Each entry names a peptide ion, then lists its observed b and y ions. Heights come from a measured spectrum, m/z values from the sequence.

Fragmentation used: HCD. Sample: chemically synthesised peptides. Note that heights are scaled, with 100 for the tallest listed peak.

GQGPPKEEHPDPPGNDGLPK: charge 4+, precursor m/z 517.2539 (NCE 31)
mz 1172.533 intens 15 b11,
mz 960.453 intens 10 b9,
mz 960.448 intens 10 b19^2,
mz 894.468 intens 8 y9,
mz 863.923 intens 3 y16^2,
mz 855.379 intens 9 b17^2,
mz 823.394 intens 3 b8,
mz 797.415 intens 8 y8,
mz 769.355 intens 14 b15^2,
mz 712.334 intens 38 b14^2,
mz 700.362 intens 22 y7,
mz 694.352 intens 3 b7,
mz 643.341 intens 17 y6,
mz 635.297 intens 72 b12^2,
mz 627.643 intens 11 y18^3,
mz 622.307 intens 13 y12^2,
mz 586.770 intens 100 b11^2,
mz 553.777 intens 2 y11^2,
mz 551.581 intens 2 b16^3,
mz 529.298 intens 35 y5,
mz 480.730 intens 11 b9^2,
mz 475.225 intens 2 b14^3,
mz 458.221 intens 2 y13^3,
mz 447.738 intens 18 y9^2,
mz 414.271 intens 42 y4,
mz 399.211 intens 6 y8^2,
mz 391.516 intens 6 b11^3,
mz 357.250 intens 8 y3,
mz 322.174 intens 4 y6^2,
mz 265.153 intens 3 y5^2,
mz 244.166 intens 99 y2,
mz 243.109 intens 5 b3,
mz 186.087 intens 26 b2,
mz 147.113 intens 12 y1

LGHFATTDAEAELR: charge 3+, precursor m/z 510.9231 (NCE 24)
mz 1043.479 intens 3 b10,
mz 914.437 intens 14 b9,
mz 904.437 intens 2 y8,
mz 843.400 intens 19 b8,
mz 803.389 intens 13 y7,
mz 728.373 intens 6 b7,
mz 688.362 intens 21 y6,
mz 627.325 intens 10 b6,
mz 622.283 intens 1 b12^2,
mz 617.325 intens 52 y5,
mz 557.762 intens 3 b11^2,
mz 526.277 intens 8 b5,
mz 522.243 intens 16 b10^2,
mz 503.246 intens 1 y9^2,
mz 488.283 intens 100 y4,
mz 457.722 intens 18 b9^2,
mz 455.240 intens 4 b4,
mz 452.722 intens 4 y8^2,
mz 422.203 intens 40 b8^2,
mz 417.246 intens 30 y3,
mz 402.198 intens 4 y7^2,
mz 364.690 intens 3 b7^2,
mz 344.685 intens 9 y6^2,
mz 314.166 intens 2 b6^2,
mz 309.166 intens 4 y5^2,
mz 308.172 intens 3 b3,
mz 288.203 intens 18 y2,
mz 244.645 intens 6 y4^2,
mz 175.119 intens 9 y1,
mz 171.113 intens 1 b2

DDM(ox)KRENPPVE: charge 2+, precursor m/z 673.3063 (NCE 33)
mz 1198.552 intens 1 b10,
mz 1002.431 intens 5 b8,
mz 968.516 intens 3 y8,
mz 905.378 intens 32 b7,
mz 840.421 intens 5 y7,
mz 791.335 intens 4 b6,
mz 662.293 intens 2 b5,
mz 615.793 intens 4 y10^2,
mz 599.780 intens 29 b10^2,
mz 558.279 intens 9 y9^2,
mz 555.277 intens 2 y5,
mz 550.245 intens 35 b9^2,
mz 501.719 intens 53 b8^2,
mz 484.762 intens 4 y8^2,
mz 453.193 intens 9 b7^2,
mz 441.234 intens 100 y4,
mz 396.171 intens 1 b6^2,
mz 378.097 intens 3 b3,
mz 344.182 intens 24 y3,
mz 247.129 intens 3 y2,
mz 231.061 intens 4 b2,
mz 148.060 intens 6 y1

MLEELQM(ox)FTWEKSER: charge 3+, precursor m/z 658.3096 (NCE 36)
mz 1357.620 intens 5 y10,
mz 1229.562 intens 24 y9,
mz 1082.526 intens 93 y8,
mz 935.458 intens 100 y7,
mz 864.898 intens 5 y13^2,
mz 834.410 intens 89 y6,
mz 800.377 intens 9 y12^2,
mz 735.856 intens 16 y11^2,
mz 679.314 intens 11 y10^2,
mz 648.331 intens 64 y5,
mz 615.285 intens 18 y9^2,
mz 541.767 intens 6 y8^2,
mz 519.289 intens 56 y4,
mz 503.217 intens 4 b4,
mz 468.233 intens 15 y7^2,
mz 417.709 intens 4 y6^2,
mz 391.194 intens 40 y3,
mz 374.174 intens 18 b3,
mz 304.162 intens 10 y2,
mz 245.132 intens 51 b2,
mz 175.119 intens 45 y1

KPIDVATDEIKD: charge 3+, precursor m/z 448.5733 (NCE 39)
mz 791.378 intens 2 y7,
mz 725.419 intens 4 b7,
mz 720.341 intens 11 y6,
mz 624.372 intens 29 b6,
mz 619.293 intens 16 y5,
mz 553.334 intens 100 b5,
mz 504.266 intens 11 y4,
mz 454.266 intens 71 b4,
mz 375.224 intens 28 y3,
mz 339.239 intens 24 b3,
mz 262.140 intens 99 y2,
mz 227.637 intens 1 b4^2,
mz 226.155 intens 21 b2,
mz 134.045 intens 16 y1

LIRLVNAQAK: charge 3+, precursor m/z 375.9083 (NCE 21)
mz 780.509 intens 1 b7,
mz 743.441 intens 1 y7,
mz 709.472 intens 3 b6,
mz 630.357 intens 2 y6,
mz 595.429 intens 11 b5,
mz 531.289 intens 41 y5,
mz 506.817 intens 100 y9^2,
mz 496.361 intens 16 b4,
mz 454.787 intens 1 b8^2,
mz 450.275 intens 70 y8^2,
mz 417.246 intens 17 y4,
mz 390.758 intens 2 b7^2,
mz 383.277 intens 5 b3,
mz 355.240 intens 4 b6^2,
mz 346.208 intens 5 y3,
mz 315.682 intens 1 y6^2,
mz 298.218 intens 3 b5^2,
mz 266.148 intens 3 y5^2,
mz 248.684 intens 4 b4^2,
mz 227.175 intens 4 b2,
mz 218.150 intens 6 y2,
mz 209.126 intens 1 y4^2,
mz 192.142 intens 1 b3^2,
mz 147.113 intens 2 y1